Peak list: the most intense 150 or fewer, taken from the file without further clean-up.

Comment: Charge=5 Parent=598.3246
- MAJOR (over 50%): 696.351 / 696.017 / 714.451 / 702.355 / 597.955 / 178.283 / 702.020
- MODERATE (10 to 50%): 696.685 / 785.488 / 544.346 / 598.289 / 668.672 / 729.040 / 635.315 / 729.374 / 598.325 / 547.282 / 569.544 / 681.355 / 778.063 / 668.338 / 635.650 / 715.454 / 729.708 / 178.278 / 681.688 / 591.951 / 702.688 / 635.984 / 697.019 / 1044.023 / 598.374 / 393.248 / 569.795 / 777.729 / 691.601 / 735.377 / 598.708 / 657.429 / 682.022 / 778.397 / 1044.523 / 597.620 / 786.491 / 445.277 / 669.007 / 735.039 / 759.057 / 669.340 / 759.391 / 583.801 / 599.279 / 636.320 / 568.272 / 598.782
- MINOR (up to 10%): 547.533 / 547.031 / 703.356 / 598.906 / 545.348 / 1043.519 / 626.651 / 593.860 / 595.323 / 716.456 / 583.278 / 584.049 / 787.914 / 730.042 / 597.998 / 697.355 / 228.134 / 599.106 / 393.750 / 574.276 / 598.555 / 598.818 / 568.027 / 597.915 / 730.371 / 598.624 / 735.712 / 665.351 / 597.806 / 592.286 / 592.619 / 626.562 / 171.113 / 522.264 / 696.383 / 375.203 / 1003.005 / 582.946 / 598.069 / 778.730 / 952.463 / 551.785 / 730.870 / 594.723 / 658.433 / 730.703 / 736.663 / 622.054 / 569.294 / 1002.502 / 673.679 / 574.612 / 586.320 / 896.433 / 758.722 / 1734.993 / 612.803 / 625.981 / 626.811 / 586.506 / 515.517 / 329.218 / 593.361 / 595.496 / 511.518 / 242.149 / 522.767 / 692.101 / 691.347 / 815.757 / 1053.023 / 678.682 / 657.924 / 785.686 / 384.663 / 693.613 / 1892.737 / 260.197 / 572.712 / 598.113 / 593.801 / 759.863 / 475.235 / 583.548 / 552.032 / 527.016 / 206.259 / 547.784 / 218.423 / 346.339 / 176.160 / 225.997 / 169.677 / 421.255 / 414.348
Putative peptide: KETNIPVFHDDQHGTAIVTVAGLVNALK (90%)
Chemical formula: C133H215N37O41
Precursor error: -0.3 ppm
Matched intensity: 40%
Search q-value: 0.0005
Protein: Bifunctional malic/malolactic enzyme (ytsJ, O34962)
Protein's organism: Bacillus subtilis
Residues whose order the peaks leave open: K1-I5, P6-I17, N25-A26, L27-K28
Annotation: 260.197 y2 | 445.277 y4 | 544.346 y5 | 657.429 y6 | 329.218 y6^2 | 714.451 y7 | 785.488 y8 | 393.248 y8^2 | 586.320 b5 | 952.463 b17^2 | 635.315 b17^3 | 668.338 b18^3 | 702.020 b19^3 | 735.039 b20^3 | 758.722 b21^3 | 777.729 b22^3 | 569.294 b5-NH3 | 1043.519 b19-H2O^2 | 1044.023 b19-NH3^2 | 594.723 precursor-H2O^5 | 598.325 precursor^5 | 228.134 internal-VAG | 242.149 internal-AGL | 393.750 y8^2 isotope | 545.348 y5 isotope | 635.650 b17^3 isotope | 635.984 b17^3 2nd isotope | 636.320 b17^3 3rd isotope | 658.433 y6 isotope | 668.672 b18^3 isotope | 669.007 b18^3 2nd isotope | 669.340 b18^3 3rd isotope | 702.355 b19^3 isotope | 702.688 b19^3 2nd isotope | 715.454 y7 isotope | 716.456 y7 2nd isotope | 735.377 b20^3 isotope | 735.712 b20^3 2nd isotope | 759.057 b21^3 isotope | 759.391 b21^3 2nd isotope | 778.063 b22^3 isotope | 778.397 b22^3 2nd isotope | 778.730 b22^3 3rd isotope | 786.491 y8 isotope | 1044.523 b19-NH3^2 isotope

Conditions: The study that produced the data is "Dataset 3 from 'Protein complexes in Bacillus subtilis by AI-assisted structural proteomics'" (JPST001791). Sample species: Bacillus subtilis subsp. subtilis str. 168. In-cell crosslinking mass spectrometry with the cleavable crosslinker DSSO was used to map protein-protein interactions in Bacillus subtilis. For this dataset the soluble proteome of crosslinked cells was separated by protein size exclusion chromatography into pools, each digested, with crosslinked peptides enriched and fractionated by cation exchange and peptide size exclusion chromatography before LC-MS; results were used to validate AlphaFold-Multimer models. The sample: strain: 168; material: cells, soluble proteome; treatment: in-cell crosslinking with DSSO; extract: crosslinked peptides enriched by cation exchange and size exclusion chromatography. The peptides result from digestion with trypsin. The data come from Orbitrap Fusion Lumos.